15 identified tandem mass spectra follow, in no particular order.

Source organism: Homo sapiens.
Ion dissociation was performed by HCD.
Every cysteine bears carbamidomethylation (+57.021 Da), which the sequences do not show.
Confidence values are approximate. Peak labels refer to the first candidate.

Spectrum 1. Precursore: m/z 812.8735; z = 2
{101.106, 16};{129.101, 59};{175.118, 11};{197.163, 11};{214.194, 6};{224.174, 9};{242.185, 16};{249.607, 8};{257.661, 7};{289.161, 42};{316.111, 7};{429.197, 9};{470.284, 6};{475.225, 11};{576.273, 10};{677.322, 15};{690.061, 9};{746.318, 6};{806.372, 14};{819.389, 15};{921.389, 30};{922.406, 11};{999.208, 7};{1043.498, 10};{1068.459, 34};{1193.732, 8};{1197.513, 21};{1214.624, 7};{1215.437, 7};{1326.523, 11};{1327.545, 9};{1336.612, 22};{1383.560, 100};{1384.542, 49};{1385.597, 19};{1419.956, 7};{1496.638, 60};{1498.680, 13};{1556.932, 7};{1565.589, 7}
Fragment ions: 175.118 = y1 | 289.161 = y2 | 475.225 = y4 | 576.273 = y5 | 677.322 = y6 | 806.372 = y7 | 921.389 = y8 | 1068.459 = y9 | 1197.513 = y10 | 1326.523 = y11 | 1383.560 = y12 | 1496.638 = y13 | 242.185 = b2 | 819.389 = b7 | 1336.612 = b12 | 224.174 = b2-H2O | 101.106 = a1 | 214.194 = a2 | 316.111 = GEE internal | 429.197 = LGEE internal
Interpretation: KLGEEFDETTADNR
Confidence: confident, 99%
Also possible: none in contention
Calculated mass: 1623.7376 Da
Intensity explained: 63%
Taxon: Homo sapiens

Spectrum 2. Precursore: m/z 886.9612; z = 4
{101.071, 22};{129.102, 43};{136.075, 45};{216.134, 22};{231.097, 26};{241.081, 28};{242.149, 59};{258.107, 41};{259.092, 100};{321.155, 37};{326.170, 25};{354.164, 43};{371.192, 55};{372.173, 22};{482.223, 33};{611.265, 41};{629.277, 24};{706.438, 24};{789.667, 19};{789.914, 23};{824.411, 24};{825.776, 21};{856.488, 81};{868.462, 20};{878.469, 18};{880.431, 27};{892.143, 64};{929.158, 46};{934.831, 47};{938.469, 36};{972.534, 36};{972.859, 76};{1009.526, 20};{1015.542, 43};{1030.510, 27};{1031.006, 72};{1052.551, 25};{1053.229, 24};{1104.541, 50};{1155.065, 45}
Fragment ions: 856.488 = y8 | 825.776 = y22+++ | 868.462 = y23+++ | 892.143 = y24+++ | 934.831 = y25+++ | 972.534 = y26+++ | 1015.542 = y27+++ | 259.092 = b2 | 372.173 = b3 | 629.277 = b5 | 241.081 = b2-H2O | 354.164 = b3-H2O | 482.223 = b4-H2O | 611.265 = b5-H2O | 231.097 = a2 | 216.134 = SK internal | 242.149 = IQ internal | 258.107 = QE internal | 326.170 = PDL internal | 371.192 = EIQ internal | 101.071 = Q immonium
Interpretation: EEIQELQAQIQEQHVQIDVDVSKPDLTAALR isolated at M+1
Confidence: fairly confident, 85%
Also possible: none in contention
Calculated mass: 3542.8217 Da
Intensity explained: 56%
Taxon: Homo sapiens

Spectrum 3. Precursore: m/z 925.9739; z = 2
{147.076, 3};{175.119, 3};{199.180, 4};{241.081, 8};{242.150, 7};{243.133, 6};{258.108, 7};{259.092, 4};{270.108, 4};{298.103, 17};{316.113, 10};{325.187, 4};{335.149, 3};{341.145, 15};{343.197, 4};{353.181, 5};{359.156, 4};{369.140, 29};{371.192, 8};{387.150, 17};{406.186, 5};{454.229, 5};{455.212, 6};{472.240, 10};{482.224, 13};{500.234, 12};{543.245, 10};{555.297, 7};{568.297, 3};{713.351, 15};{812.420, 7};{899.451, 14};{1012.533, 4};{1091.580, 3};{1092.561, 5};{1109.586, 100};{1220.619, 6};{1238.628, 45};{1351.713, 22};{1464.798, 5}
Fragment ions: 175.119 = y1 | 335.149 = y2 | 406.186 = y3 | 543.245 = y4 | 713.351 = y6 | 812.420 = y7 | 899.451 = y8 | 1012.533 = y9 | 1109.586 = y10 | 555.297 = y10++ | 1238.628 = y11 | 1351.713 = y12 | 1464.798 = y13 | 259.092 = b2 | 316.113 = b3 | 387.150 = b4 | 500.234 = b5 | 1091.580 = y10-H2O | 1092.561 = y10-NH3 | 1220.619 = y11-H2O | 241.081 = b2-H2O | 298.103 = b3-H2O | 369.140 = b4-H2O | 482.224 = b5-H2O | 359.156 = a4 | 472.240 = a5 | 242.150 = GAL internal | 243.133 = IE internal | 258.108 = EGA internal | 371.192 = EGAL internal
Interpretation: EEGALIEPLSVGIHACR
Confidence: confident, 99%
Also possible: none in contention
Calculated mass: 1849.9356 Da
Intensity explained: 89%
Taxon: Homo sapiens

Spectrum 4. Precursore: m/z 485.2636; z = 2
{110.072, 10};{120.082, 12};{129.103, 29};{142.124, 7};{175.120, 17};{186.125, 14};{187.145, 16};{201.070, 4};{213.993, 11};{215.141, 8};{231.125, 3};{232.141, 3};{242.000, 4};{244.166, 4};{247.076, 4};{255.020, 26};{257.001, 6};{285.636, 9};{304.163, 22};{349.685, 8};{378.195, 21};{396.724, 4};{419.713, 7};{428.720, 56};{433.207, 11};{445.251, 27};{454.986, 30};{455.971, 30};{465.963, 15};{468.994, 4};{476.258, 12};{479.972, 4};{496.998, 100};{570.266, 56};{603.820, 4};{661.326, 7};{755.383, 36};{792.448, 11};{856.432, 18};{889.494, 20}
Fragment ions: 175.120 = y1 | 304.163 = y2 | 433.207 = y3 | 570.266 = y4 | 285.636 = y4++ | 349.685 = y5++ | 755.383 = y6 | 378.195 = y6++ | 856.432 = y7 | 428.720 = y7++ | 215.141 = b2 | 419.713 = y7-H2O++ | 187.145 = a2 | 244.166 = a3 | 476.258 = precursor-H2O++ | 186.125 = GK internal | 110.072 = H immonium
Interpretation: ITGKHEER
Confidence: confident, 99%
Also possible: none in contention
Calculated mass: 968.5039 Da
Intensity explained: 47%
Taxon: Homo sapiens

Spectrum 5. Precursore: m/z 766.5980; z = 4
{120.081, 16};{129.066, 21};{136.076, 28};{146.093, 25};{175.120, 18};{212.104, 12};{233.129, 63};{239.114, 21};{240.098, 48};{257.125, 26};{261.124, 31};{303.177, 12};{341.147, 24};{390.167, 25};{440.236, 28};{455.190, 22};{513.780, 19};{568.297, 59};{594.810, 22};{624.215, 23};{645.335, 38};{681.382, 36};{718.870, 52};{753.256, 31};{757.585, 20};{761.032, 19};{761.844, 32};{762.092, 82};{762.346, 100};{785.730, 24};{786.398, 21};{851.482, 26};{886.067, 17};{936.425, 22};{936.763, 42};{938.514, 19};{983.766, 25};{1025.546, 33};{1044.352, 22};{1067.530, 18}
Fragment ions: 175.120 = y1 | 303.177 = y2 | 440.236 = y3 | 568.297 = y4 | 681.382 = y5 | 851.482 = y7 | 938.514 = y8 | 1025.546 = y9 | 594.810 = y10++ | 645.335 = y11++ | 718.870 = y12++ | 762.092 = precursor-H2O++++ | 762.346 = precursor-NH3++++ | 233.129 = PY-CO internal | 261.124 = PY internal | 390.167 = PYE internal | 120.081 = F immonium | 136.076 = Y immonium
Interpretation: TGEKPYECMECGGKFTYSSGLIQHQR
Confidence: fairly confident, 90%
Also possible: none in contention
Calculated mass: 3062.3685 Da
Intensity explained: 56%
Taxon: Homo sapiens

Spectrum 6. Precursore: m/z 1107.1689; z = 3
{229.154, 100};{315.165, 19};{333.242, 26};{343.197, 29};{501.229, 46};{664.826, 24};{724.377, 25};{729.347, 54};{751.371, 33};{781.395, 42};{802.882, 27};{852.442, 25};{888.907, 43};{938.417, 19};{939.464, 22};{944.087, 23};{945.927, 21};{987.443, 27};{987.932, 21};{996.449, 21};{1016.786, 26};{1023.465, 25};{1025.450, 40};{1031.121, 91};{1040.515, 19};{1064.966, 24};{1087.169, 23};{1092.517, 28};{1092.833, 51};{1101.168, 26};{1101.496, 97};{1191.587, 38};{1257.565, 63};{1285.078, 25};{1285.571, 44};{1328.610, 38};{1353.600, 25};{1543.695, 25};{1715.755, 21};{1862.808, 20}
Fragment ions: 229.154 = y2 | 343.197 = y3 | 724.377 = y6 | 781.395 = y7 | 939.464 = y9 | 1040.515 = y10 | 1257.565 = y12 | 1328.610 = y13 | 1543.695 = y15 | 1862.808 = y18 | 1064.966 = y20++ | 1353.600 = y25++ | 315.165 = b3 | 501.229 = b5 | 751.371 = b7 | 1092.517 = b10 | 1191.587 = b11 | 664.826 = b12++ | 729.347 = b13++ | 802.882 = b14++ | 888.907 = b16++ | 945.927 = b17++ | 996.449 = b18++ | 987.443 = b18-H2O++ | 987.932 = b18-NH3++ | 1023.465 = b19-NH3++ | 1101.168 = precursor-H2O+++ | 1101.496 = precursor-NH3+++
Interpretation: [Carbamyl]-GLTEGLHGFHVHEFGDNTAGCTSAGPHFNPL
Confidence: confident, 99%
Also possible: none in contention
Calculated mass: 3318.4901 Da
Intensity explained: 70%
Taxon: Homo sapiens

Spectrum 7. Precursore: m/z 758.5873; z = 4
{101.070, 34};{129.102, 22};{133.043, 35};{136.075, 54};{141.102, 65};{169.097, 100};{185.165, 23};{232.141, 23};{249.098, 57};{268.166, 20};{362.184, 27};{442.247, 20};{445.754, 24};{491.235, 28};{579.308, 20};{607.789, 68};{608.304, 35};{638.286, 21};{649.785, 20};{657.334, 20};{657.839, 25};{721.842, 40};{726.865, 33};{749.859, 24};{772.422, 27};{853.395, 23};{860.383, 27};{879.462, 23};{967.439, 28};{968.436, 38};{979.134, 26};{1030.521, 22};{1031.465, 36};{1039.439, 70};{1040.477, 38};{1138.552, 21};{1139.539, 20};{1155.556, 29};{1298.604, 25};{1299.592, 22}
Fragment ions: 442.247 = y4 | 579.308 = y5 | 1039.439 = y9 | 649.785 = y11++ | 169.097 = b2 | 268.166 = b3 | 607.789 = b11++ | 657.334 = b12++ | 721.842 = b13++ | 129.102 = y1-H2O | 141.102 = a2 | 101.070 = Q immonium | 133.043 = C(cam) immonium | 136.075 = Y immonium | 657.839 = b12++ isotope
Interpretation: PAVFKDNPTEDVEYQCVADNCHSHAK
Confidence: fairly confident, 90%
Also possible: none in contention
Calculated mass: 3030.3236 Da
Intensity explained: 47%
Taxon: Homo sapiens

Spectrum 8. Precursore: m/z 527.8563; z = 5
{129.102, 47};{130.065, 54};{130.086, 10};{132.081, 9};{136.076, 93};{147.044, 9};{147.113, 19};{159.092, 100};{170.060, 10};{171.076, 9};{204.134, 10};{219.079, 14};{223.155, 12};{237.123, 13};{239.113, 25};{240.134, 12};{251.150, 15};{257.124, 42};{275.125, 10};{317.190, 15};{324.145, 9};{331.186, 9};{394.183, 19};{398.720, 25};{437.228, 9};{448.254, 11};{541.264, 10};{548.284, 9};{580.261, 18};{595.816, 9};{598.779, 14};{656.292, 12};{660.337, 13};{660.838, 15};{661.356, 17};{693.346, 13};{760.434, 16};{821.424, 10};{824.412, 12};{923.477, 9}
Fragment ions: 257.124 = y2 | 394.183 = y3 | 580.261 = y4 | 693.346 = y5 | 541.264 = y8++ | 598.779 = y9++ | 656.292 = y10++ | 239.113 = y2-H2O | 275.125 = HH internal | 324.145 = WH internal | 437.228 = IWH internal | 136.076 = Y immonium | 159.092 = W immonium
Interpretation: YPIEHGIITNWDDMEKIWHHT
Confidence: fairly confident, 90%
Also possible: none in contention
Calculated mass: 2634.2325 Da
Intensity explained: 48%

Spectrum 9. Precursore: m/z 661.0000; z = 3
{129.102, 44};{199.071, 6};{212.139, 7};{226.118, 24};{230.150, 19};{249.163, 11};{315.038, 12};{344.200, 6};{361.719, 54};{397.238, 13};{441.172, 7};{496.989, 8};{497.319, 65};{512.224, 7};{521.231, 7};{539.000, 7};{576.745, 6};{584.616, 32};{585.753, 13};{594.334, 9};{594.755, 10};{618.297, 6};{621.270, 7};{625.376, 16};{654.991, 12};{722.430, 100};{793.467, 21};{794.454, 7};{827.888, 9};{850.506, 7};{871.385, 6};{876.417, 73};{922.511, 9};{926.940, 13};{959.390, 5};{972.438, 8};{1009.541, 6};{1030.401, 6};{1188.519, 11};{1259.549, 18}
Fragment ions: 497.319 = y4 | 249.163 = y4++ | 625.376 = y5 | 722.430 = y6 | 361.719 = y6++ | 793.467 = y7 | 397.238 = y7++ | 922.511 = y8 | 1009.541 = y9 | 827.888 = y17++ | 876.417 = y18++ | 584.616 = y18+++ | 926.940 = y19++ | 618.297 = y19+++ | 230.150 = b2 | 871.385 = b10 | 972.438 = b11 | 1188.519 = b13 | 594.755 = b13++ | 1259.549 = b14 | 129.102 = y1-H2O | 212.139 = b2-H2O | 521.231 = b12-H2O++ | 585.753 = b13-H2O++ | 621.270 = b14-H2O++ | 654.991 = precursor-H2O+++ | 226.118 = PQ internal | 441.172 = PGNGD internal
Interpretation: KTPGNGDGGSTSEAPQPPRK
Confidence: fairly confident, 90%
Also possible: none in contention
Calculated mass: 1979.9661 Da
Intensity explained: 88%
Taxon: Homo sapiens

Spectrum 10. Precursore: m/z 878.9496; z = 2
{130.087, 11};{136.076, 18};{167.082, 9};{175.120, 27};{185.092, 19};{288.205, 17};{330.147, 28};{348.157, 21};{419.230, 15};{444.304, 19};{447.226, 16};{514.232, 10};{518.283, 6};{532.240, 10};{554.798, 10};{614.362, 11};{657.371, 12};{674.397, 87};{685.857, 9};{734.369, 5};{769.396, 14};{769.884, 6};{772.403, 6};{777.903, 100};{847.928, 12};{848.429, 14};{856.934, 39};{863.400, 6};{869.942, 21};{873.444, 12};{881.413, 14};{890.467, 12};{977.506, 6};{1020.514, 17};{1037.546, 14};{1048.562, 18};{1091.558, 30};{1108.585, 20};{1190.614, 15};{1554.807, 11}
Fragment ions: 444.304 = y4 | 674.397 = y6 | 890.467 = y8 | 1037.546 = y9 | 1108.585 = y10 | 554.798 = y10++ | 685.857 = y12++ | 1554.807 = y14 | 777.903 = y14++ | 657.371 = y6-NH3 | 772.403 = y7-NH3 | 873.444 = y8-NH3 | 1020.514 = y9-NH3 | 1091.558 = y10-NH3 | 1190.614 = y11-NH3 | 769.396 = y14-NH3++ | 185.092 = b2-H2O | 532.240 = b5-H2O | 869.942 = precursor-H2O++ | 136.076 = Y immonium
Interpretation: TTPSYVAFTDTERLVG
Confidence: fairly confident, 90%
Also possible: none in contention
Calculated mass: 1755.8679 Da
Intensity explained: 61%

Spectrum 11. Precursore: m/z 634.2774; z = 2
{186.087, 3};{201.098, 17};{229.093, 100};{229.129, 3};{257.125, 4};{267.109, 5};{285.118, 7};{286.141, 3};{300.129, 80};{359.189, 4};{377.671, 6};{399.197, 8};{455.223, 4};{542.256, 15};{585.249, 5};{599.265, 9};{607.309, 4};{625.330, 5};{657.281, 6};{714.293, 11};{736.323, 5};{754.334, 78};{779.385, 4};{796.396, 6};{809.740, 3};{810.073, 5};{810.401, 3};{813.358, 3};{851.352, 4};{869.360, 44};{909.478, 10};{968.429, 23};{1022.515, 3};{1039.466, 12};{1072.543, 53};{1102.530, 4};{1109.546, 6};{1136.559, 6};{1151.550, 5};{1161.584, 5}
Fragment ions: 285.118 = y2 | 455.223 = y4 | 542.256 = y5 | 657.281 = y6 | 754.334 = y7 | 377.671 = y7++ | 869.360 = y8 | 968.429 = y9 | 1039.466 = y10 | 229.093 = b3 | 300.129 = b4 | 399.197 = b5 | 267.109 = y2-H2O | 736.323 = y7-H2O | 851.352 = y8-H2O | 201.098 = a3 | 286.141 = AVD internal | 599.265 = PDSGLE internal
Interpretation: [Carbamyl]-GGAAVDPDSGLEH
Confidence: confident, 99%
Also possible: none in contention
Calculated mass: 1266.5477 Da
Intensity explained: 74%
Taxon: Homo sapiens

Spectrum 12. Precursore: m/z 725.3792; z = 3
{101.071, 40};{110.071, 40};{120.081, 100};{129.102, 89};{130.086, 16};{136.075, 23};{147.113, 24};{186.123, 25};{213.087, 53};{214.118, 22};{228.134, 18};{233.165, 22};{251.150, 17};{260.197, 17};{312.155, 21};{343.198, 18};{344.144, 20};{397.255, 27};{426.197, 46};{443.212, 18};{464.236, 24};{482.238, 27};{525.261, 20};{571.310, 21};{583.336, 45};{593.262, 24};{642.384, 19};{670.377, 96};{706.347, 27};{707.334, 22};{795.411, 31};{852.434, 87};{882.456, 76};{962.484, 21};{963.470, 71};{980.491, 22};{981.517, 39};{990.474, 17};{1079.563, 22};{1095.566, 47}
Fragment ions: 147.113 = y1 | 260.197 = y2 | 397.255 = y3 | 583.336 = y4 | 795.411 = y6 | 852.434 = y7 | 980.491 = y8 | 1079.563 = y9 | 343.198 = b3 | 571.310 = b5 | 670.377 = b6 | 882.456 = b8 | 981.517 = b9 | 1095.566 = b10 | 129.102 = y1-H2O | 130.086 = y1-NH3 | 962.484 = y8-H2O | 963.470 = y8-NH3 | 482.238 = y8-NH3++ | 642.384 = a6 | 186.123 = VN-CO internal | 213.087 = PD internal | 214.118 = VN internal | 228.134 = VQ internal | 251.150 = HL internal | 312.155 = DVP internal | 344.144 = DID internal | 426.197 = PDVN internal | 443.212 = VDID internal | 101.071 = Q immonium | 110.071 = H immonium
Interpretation: KVDIDVPDVNVQGPDWHLK
Confidence: confident, 99%
Also possible: none in contention
Calculated mass: 2173.1168 Da
Intensity explained: 80%
Taxon: Homo sapiens

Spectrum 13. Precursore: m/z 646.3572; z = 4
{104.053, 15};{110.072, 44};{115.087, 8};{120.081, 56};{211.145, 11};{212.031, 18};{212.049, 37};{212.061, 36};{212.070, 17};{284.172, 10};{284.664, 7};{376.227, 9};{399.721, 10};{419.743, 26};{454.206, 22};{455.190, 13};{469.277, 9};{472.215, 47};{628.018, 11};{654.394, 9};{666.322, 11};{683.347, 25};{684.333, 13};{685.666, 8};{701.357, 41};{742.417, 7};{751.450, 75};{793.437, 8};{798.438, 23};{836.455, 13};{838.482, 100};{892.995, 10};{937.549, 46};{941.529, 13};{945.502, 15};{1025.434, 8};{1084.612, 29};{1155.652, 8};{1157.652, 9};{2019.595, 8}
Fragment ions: 284.172 = y2 | 654.394 = y6 | 751.450 = y7 | 376.227 = y7++ | 838.482 = y8 | 419.743 = y8++ | 937.549 = y9 | 469.277 = y9++ | 1084.612 = y10 | 1155.652 = y11 | 742.417 = y15++ | 836.455 = y17++ | 892.995 = y18++ | 941.529 = y19++ | 628.018 = y19+++ | 399.721 = b6++ | 211.145 = PL internal | 110.072 = H immonium | 120.081 = F immonium
Interpretation: [Carbamyl]-NWKKTPLSTGGTLAFVSPSLAVHK
Confidence: fairly confident, 90%
Also possible: none in contention
Calculated mass: 2581.4017 Da
Intensity explained: 56%
Taxon: Homo sapiens

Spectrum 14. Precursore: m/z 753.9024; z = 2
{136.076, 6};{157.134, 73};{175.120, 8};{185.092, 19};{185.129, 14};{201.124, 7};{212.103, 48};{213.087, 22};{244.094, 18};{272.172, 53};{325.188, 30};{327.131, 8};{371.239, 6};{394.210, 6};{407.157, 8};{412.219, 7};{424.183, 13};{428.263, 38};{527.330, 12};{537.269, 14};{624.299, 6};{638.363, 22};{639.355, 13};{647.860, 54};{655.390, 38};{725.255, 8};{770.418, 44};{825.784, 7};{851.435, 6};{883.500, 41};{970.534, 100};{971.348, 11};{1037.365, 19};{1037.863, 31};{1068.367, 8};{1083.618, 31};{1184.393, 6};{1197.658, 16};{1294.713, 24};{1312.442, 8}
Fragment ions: 175.120 = y1 | 272.172 = y2 | 371.239 = y3 | 428.263 = y4 | 527.330 = y5 | 655.390 = y6 | 770.418 = y7 | 883.500 = y8 | 970.534 = y9 | 1083.618 = y10 | 1197.658 = y11 | 1294.713 = y12 | 647.860 = y12++ | 213.087 = b2 | 424.183 = b4 | 537.269 = b5 | 624.299 = b6 | 638.363 = y6-NH3 | 407.157 = b4-NH3 | 185.092 = a2 | 201.124 = LS internal | 212.103 = PN internal | 244.094 = DQ internal | 325.188 = PNL internal | 327.131 = DPN internal | 412.219 = PNLS internal
Interpretation: PDPNLSIDQVGVPR
Confidence: confident, 99%
Also possible: none in contention
Calculated mass: 1505.7838 Da
Intensity explained: 76%
Taxon: Homo sapiens

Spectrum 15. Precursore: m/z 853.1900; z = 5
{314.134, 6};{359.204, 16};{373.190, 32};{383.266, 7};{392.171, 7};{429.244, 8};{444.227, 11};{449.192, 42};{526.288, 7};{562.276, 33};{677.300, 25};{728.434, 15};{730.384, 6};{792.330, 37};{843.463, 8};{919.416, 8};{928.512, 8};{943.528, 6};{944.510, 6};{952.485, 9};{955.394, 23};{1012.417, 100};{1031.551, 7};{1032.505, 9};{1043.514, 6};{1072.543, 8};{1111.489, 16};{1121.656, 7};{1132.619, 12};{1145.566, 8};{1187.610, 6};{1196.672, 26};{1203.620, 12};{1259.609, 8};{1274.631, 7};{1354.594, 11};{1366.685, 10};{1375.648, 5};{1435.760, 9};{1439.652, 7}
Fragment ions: 392.171 = y3 | 449.192 = y4 | 562.276 = y5 | 677.300 = y6 | 792.330 = y7 | 955.394 = y8 | 1012.417 = y9 | 1111.489 = y10 | 373.190 = b3 | 444.227 = b4 | 314.134 = PDT internal | 526.288 = PDTVI internal
Interpretation: CIVAPDTVIHCEGEPIKREDEEESLNEVGYDDIGGCR isolated at M+1
Confidence: fairly confident, 85%
Also possible: none in contention
Calculated mass: 4259.9046 Da
Intensity explained: 57%
Taxon: Homo sapiens